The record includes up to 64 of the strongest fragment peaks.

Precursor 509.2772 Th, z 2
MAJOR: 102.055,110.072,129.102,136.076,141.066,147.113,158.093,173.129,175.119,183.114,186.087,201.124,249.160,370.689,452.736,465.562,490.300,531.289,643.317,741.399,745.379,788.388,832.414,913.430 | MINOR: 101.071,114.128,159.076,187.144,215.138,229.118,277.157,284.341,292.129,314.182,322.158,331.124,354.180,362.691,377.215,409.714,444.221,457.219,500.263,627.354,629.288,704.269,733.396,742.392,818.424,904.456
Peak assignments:
y1	175.119
y3	377.215
y4	490.300
y5	627.354
y5^2	314.182
y6	741.399
y7	904.456
y7^2	452.736
b2	277.157
b6	742.392
y1-NH3	158.093
y7-NH3^2	444.221
b6-H2O^2	362.691
a2	249.160
int IT-CO	187.144
int IT	215.138
imm H	110.072
imm Y	136.076
Best candidate: IYNHITTR
Confidence in the match: 99%
Runners-up: none close
Mods: none
Calculated mass: 1016.5403 Da
Mass error: -0.5 ppm
Intensity explained: 42%
Cleavages seen: 7 of 7
Protein's organism: Mus musculus
Observed mass: 1016.540 Da
Termini: one end was not made by the enzyme

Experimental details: The sample derives from Mus musculus. Conditions of this sample: material: brain. Digestion enzyme: trypsin. Run on Q Exactive.